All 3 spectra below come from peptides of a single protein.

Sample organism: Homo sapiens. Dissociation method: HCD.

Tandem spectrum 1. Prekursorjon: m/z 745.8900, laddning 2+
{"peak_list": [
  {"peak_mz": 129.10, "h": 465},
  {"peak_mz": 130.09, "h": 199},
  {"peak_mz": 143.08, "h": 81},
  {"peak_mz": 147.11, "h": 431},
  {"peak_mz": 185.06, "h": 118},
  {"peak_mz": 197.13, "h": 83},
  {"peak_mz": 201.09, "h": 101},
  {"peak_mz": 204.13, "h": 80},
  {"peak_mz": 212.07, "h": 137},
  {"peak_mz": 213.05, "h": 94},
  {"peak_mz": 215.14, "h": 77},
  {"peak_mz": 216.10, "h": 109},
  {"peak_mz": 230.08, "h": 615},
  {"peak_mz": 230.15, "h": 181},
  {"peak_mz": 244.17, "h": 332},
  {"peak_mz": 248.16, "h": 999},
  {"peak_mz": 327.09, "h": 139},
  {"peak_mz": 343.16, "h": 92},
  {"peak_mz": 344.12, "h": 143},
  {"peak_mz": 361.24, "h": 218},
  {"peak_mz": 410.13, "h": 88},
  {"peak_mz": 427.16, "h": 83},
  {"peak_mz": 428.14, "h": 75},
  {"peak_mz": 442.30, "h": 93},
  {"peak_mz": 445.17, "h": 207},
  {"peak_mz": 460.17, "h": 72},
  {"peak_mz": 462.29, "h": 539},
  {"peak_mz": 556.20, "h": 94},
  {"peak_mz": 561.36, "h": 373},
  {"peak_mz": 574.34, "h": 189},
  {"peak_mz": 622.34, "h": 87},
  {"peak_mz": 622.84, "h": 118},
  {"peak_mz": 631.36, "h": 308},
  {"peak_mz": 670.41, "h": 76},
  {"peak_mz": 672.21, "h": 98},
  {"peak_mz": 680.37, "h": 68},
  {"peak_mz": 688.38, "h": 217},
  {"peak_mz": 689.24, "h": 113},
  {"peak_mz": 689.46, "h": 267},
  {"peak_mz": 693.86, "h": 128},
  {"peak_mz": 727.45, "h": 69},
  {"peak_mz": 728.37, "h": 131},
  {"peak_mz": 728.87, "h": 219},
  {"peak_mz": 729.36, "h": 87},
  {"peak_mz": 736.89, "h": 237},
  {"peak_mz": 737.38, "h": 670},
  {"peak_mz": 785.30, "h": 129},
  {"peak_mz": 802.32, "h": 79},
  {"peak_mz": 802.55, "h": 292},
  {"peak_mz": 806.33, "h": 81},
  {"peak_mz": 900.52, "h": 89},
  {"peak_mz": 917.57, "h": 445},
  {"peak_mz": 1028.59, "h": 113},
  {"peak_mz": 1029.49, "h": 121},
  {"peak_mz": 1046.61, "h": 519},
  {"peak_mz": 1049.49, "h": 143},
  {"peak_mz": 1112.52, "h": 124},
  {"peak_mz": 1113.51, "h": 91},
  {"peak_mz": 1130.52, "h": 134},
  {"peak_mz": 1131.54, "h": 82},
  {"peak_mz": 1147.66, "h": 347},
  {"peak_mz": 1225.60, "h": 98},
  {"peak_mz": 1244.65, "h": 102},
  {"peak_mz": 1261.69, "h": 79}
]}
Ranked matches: {"DNNTEDLKVTITK": "99%"}
Identified fragments:
y1-H2O	129.10
y1-NH3	130.09
y1	147.11
internal TI-H2O	197.13
b2-H2O	212.07
b2-NH3	213.05
internal TI	215.14
internal NT	216.10
b2	230.08
y2-H2O	230.15
y2	248.16
b3-NH3	327.09
b3	344.12
y3	361.24
b4-H2O	427.16
b4-NH3	428.14
internal LKVT	442.30
b4	445.17
internal NTED	460.17
y4	462.29
b5-H2O	556.20
y5	561.36
y10(2+)	574.34
y11-H2O(2+)	622.34
y11-NH3(2+)	622.84
y11(2+)	631.36
b6-NH3	672.21
y12(2+)	688.38
b6	689.24
y6	689.46
p-H2O(2+)	736.89
p-NH3(2+)	737.38
b7-NH3	785.30
b7	802.32
y7	802.55
y8	917.57
y9-H2O	1028.59
b9	1029.49
y9	1046.61
b10-H2O	1112.52
b10-NH3	1113.51
y10	1147.66
b11-H2O	1225.60
y11	1261.69

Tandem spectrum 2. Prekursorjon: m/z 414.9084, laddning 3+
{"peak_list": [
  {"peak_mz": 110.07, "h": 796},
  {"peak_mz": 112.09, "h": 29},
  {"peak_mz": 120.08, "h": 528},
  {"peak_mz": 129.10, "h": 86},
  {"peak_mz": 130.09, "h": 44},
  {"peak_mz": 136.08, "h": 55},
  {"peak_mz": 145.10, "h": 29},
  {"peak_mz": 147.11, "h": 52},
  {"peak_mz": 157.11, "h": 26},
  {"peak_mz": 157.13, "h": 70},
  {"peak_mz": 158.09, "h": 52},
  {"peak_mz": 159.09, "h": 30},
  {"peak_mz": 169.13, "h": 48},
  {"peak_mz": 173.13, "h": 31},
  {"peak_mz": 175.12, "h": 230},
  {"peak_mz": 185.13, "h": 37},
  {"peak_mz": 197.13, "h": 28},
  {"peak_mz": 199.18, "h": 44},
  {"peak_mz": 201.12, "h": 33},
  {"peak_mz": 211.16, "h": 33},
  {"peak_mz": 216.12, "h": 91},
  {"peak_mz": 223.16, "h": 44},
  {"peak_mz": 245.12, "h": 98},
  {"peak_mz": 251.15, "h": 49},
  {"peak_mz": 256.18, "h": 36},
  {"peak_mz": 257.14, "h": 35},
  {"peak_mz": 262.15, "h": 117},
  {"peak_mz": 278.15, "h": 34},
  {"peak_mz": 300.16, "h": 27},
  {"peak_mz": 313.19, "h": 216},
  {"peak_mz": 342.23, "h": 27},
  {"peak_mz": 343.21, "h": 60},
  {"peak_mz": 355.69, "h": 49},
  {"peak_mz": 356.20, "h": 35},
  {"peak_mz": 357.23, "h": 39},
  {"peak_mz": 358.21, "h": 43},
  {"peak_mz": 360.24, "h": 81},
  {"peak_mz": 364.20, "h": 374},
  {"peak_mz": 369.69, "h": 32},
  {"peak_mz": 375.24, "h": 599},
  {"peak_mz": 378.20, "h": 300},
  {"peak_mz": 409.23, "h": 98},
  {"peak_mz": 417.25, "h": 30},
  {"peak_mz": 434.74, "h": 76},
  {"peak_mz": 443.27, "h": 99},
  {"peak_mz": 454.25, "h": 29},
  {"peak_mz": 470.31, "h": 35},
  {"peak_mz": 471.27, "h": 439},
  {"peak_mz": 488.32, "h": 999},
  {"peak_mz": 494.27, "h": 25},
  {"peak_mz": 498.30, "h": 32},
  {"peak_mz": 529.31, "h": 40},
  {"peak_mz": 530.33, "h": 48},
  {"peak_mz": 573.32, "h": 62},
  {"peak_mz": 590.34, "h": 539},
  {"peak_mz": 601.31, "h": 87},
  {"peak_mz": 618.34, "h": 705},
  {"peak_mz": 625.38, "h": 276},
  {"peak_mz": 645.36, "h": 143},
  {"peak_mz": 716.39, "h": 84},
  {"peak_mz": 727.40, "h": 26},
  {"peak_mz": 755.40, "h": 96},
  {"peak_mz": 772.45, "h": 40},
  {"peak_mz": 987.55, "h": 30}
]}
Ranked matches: {"RVSQFHLLSR": "99%"}
Identified fragments:
Imm-H	110.07
Imm-R-NH3	112.09
b2-NH3(2+)	120.08
y1-H2O	157.11
y1-NH3	158.09
internal LS-CO	173.13
y1	175.12
internal LS	201.12
internal HL-CO	223.16
y2-NH3	245.12
internal HL	251.15
b2	256.18
y2	262.15
y5(2+)	313.19
b3	343.21
y3-H2O	357.23
y3-NH3	358.21
b6-NH3(2+)	369.69
y3	375.24
b6(2+)	378.20
p-NH3(3+)	409.23
b7(2+)	434.74
a4	443.27
b4-NH3	454.25
y4-H2O	470.31
b4	471.27
y4	488.32
y8(2+)	494.27
a5	590.34
b5-NH3	601.31
b5	618.34
y5	625.38
a6	727.40
b6	755.40
y6	772.45
y8	987.55

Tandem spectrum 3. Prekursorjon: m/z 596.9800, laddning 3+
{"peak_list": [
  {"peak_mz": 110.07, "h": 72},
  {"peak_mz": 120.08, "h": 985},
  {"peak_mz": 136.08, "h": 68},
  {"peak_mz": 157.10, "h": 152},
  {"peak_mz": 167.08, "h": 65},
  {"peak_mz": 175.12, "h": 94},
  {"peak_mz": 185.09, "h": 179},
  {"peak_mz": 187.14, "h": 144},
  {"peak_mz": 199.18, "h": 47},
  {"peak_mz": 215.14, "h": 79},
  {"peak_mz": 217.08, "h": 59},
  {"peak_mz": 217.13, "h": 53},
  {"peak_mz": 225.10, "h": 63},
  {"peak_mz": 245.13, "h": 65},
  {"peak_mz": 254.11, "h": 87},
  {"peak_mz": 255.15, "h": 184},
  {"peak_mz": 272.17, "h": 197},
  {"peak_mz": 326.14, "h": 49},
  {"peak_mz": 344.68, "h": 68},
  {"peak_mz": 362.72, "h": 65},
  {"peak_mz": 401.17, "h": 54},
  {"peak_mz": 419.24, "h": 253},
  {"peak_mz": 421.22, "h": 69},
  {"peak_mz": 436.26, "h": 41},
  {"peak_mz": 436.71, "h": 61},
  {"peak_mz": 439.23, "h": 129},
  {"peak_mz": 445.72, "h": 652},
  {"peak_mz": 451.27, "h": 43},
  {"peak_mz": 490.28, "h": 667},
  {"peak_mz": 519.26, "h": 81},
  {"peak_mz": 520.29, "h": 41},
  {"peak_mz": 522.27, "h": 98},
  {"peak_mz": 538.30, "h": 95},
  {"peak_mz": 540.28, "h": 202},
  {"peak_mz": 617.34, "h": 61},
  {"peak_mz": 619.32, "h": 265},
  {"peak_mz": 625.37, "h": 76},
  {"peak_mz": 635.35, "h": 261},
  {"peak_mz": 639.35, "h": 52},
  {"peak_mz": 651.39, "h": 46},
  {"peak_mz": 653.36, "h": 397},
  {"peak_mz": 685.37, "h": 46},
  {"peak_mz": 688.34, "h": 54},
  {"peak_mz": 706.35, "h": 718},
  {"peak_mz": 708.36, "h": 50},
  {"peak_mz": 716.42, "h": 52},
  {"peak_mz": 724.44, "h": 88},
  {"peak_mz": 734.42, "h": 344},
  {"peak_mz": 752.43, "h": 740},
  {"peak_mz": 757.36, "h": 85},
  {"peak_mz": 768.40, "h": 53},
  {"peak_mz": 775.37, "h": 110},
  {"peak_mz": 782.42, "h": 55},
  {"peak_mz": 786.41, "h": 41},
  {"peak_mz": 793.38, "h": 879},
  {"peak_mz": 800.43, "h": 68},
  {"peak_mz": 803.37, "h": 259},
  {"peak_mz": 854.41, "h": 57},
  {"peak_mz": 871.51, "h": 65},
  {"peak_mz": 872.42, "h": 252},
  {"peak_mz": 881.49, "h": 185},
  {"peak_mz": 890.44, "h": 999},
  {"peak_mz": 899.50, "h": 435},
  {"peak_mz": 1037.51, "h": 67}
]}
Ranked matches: {"TLSHTLVFPSSEAFPR": "99%"}
Identified fragments:
Imm-H	110.07
Imm-F	120.08
internal PS-CO	157.10
internal PS-H2O	167.08
y1	175.12
internal PS	185.09
a2	187.14
b2	215.14
internal SE	217.08
internal FP-CO	217.13
internal SH	225.10
internal FP	245.13
y2-NH3	255.15
y2	272.17
internal SHT	326.14
y6-H2O(2+)	344.68
internal PSSE	401.17
y3	419.24
b4-H2O	421.22
b4	439.23
y8(2+)	445.72
internal HTLV	451.27
y4	490.28
y9(2+)	519.26
b5-H2O	522.27
b5	540.28
y5	619.32
a6	625.37
b6-H2O	635.35
b6	653.36
y6-H2O	688.34
y6	706.35
a7	724.44
b7-H2O	734.42
b7	752.43
y7-H2O	775.37
y7	793.38
a8	871.51
y8-H2O	872.42
b8-H2O	881.49
y8	890.44
b8	899.50
y9	1037.51

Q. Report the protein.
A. tRNA wybutosine-synthesizing protein 4 (LCMT2, O60294).

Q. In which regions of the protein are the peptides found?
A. TLSHTLVFPSSEAFPR (316-331), RVSQFHLLSR (385-394), DNNTEDLKVTITK (456-468).

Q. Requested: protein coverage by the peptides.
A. Residues covered: 39; residues in the protein: 686; coverage: 6%.